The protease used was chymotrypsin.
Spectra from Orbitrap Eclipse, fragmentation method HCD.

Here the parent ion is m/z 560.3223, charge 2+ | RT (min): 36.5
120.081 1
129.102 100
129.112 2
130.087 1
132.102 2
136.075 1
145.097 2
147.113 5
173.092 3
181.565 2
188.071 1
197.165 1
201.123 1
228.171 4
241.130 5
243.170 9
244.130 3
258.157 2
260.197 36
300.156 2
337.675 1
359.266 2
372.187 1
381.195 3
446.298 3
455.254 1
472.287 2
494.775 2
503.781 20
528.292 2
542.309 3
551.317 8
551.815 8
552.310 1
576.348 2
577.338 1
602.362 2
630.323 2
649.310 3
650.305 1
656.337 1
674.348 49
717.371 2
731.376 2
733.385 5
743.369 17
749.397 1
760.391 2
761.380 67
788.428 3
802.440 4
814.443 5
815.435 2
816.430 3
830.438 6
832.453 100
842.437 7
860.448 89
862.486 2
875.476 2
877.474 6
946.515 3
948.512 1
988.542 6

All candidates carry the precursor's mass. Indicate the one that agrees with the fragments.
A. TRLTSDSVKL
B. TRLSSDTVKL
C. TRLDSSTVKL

Choice A (TRLTSDSVKL). Matching the b and y ions to the spectrum gives 14 for A, 11 for B and 11 for C.

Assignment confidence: confident, 99%
Ions assigned: a8 = 832.45 | b8 = 860.45 | b7 = 761.38 | b6 = 674.35 | y2 = 260.20 | b7-H2O = 743.37 | y2-NH3 = 243.17 | parent-NH3^2 = 551.82 | parent-H2O^2 = 551.32 | b8-H2O = 842.44 | b9 = 988.54 | a7 = 733.39 | b2-NH3 = 241.13 | VK internal = 228.17 | y4 = 446.30 | b7^2 = 381.20 | y8 = 862.49 | b2 = 258.16 | b4 = 472.29 | y1 = 132.10 | b9^2 = 494.78 | y3 = 359.27 | b7-H2O^2 = 372.19 | b6-H2O = 656.34 | b6^2 = 337.68